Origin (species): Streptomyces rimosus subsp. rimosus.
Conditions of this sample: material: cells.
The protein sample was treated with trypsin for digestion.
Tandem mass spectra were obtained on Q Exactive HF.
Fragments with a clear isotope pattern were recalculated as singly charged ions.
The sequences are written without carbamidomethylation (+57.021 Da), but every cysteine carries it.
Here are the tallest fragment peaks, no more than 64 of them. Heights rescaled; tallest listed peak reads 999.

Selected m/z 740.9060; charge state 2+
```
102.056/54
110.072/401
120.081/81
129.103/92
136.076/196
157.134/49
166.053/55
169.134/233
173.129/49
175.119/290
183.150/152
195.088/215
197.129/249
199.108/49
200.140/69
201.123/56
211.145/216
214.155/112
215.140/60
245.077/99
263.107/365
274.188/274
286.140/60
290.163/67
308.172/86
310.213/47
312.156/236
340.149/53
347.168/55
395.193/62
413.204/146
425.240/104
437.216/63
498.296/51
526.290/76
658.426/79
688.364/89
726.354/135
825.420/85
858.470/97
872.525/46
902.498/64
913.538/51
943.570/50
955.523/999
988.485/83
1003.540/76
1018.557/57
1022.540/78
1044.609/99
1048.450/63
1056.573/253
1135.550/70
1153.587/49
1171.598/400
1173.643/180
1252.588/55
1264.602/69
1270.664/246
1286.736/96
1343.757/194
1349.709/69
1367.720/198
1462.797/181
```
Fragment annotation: imm E at 102.06, internal PV-CO at 169.13, y1 at 175.12, a2 at 183.15, internal PV at 197.13, internal TP at 199.11, b2 at 211.15, internal IGD at 286.14, b3 at 310.21, internal PVD at 312.16, y3 at 347.17, internal PVDT at 413.20, b4 at 425.24, a5 at 498.30, b5 at 526.29, y6 at 688.36, y8 at 858.47, y9 at 955.52, b10-H2O at 1003.54, y10 at 1056.57, y11-H2O at 1153.59, y11 at 1171.60, y12 at 1270.66, y13-H2O at 1349.71, y13 at 1367.72
Ranked matches:
1. LPVDTPGIEVIGDR, 99%
PTMs: none; Elemental formula: C65H109N17O22; Share of listed intensity explained: 51%; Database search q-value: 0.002; From protein: Maleylpyruvate isomerase family mycothiol-dependent enzyme (SRIMR7_28750, A0ABY3Z8P5); Residues: 242-255; Species: Streptomyces rimosus; Observed mass: 1479.797 Da; Residues whose order the peaks leave open: G7-I8, E9-I11, G12-D13